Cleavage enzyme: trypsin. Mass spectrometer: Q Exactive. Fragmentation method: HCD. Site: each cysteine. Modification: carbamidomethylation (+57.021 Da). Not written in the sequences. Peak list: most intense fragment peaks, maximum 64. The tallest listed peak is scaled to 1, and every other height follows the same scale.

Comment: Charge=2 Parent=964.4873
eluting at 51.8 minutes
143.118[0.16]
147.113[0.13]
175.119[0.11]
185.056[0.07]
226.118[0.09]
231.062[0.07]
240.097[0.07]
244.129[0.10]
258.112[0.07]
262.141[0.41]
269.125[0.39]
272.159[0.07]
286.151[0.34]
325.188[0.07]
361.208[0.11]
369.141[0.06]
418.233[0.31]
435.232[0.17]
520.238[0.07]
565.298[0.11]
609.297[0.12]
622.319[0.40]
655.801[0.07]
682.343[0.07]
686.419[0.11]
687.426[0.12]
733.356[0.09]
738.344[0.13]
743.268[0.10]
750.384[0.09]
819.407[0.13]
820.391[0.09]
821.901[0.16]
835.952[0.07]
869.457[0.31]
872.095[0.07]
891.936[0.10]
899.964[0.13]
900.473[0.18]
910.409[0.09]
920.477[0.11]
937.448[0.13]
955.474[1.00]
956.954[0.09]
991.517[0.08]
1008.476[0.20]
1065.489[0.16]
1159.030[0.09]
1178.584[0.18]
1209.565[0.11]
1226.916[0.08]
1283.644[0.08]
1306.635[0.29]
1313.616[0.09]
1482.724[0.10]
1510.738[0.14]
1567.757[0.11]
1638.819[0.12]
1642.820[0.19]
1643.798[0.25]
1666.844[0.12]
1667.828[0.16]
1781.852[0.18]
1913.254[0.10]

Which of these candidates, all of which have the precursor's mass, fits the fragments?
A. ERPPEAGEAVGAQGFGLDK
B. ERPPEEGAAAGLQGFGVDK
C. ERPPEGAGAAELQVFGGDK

It is B, ERPPEEGAAAGLQGFGVDK.

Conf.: almost certain
Annotated peaks:
| m/z | ion |
|---|---|
| 955.474 | prec-H2O++ |
| 262.141 | y2 |
| 622.319 | y6 |
| 269.125 | b2-NH3 |
| 286.151 | b2 |
| 418.233 | y4 |
| 1306.635 | b13 |
| 1008.476 | b10 |
| 1642.820 | y17 |
| 1781.852 | b18 |
| 1178.584 | b12 |
| 900.473 | y18++ isotope |
| 1065.489 | b11 |
| 821.901 | y17++ |
| 1510.738 | b15 |
| 899.964 | y18++ |
| 147.113 | y1 |
| 738.344 | b6 |
| 937.448 | b9 |
| 1666.844 | b17 |
| 609.297 | b5 |
| 1638.819 | a17 |
| 1567.757 | b16 |
| 565.298 | y5 |
| 361.208 | y3 |
| 920.477 | y9 |
| 244.129 | y2-H2O |
| 733.356 | y7-NH3 |
| 750.384 | y7 |
| 991.517 | y10 |
| 240.097 | int. EGA-H2O |
| 682.343 | b14++ |
| 258.112 | int. EGA |